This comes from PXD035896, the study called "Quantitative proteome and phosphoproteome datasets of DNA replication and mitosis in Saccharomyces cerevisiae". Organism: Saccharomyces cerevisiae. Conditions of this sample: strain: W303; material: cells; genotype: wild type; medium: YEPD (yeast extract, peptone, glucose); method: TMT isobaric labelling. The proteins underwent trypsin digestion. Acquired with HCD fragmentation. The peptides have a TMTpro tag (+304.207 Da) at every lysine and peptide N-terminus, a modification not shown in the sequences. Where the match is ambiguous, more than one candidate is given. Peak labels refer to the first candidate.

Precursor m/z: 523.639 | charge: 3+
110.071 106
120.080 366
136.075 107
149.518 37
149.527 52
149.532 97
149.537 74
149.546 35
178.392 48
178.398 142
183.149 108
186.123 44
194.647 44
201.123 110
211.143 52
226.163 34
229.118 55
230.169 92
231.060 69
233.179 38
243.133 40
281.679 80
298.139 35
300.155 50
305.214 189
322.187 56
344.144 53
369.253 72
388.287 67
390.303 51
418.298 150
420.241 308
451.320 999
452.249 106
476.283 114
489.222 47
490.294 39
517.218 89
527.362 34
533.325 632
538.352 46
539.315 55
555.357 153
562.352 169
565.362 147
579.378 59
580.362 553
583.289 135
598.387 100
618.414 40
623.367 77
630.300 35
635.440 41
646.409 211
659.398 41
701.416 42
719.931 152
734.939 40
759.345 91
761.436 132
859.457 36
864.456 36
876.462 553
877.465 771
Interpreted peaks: 451.320 y1 +K, 226.163 y1²⁺, 580.362 y2 +E, 420.241 b1 +D, 533.325 b2 +L, 646.409 b3 +L, 761.436 b4 +D, 876.462 b5 +D, 562.352 y2-H2O, 281.679 y2-H2O²⁺, 618.414 a3, 201.123 int(LD-CO), 229.118 int(LD), 231.060 int(DD), 243.133 int(LE), 344.144 int(LDD), 305.214 intact tag
Best match: DLLDDLEK - 99%
Modified residues: only the fixed ones
Formula: C57[13C]14H119N11[15N]4O23
Calculated mass: 1567.8954 Da
Intensity explained: 49%
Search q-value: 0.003
Source protein: 26S proteasome regulatory subunit RPN9 (RPN9, Q04062)
Location: 148-155
Observed mass: 1567.895 Da
Order taken from the database: none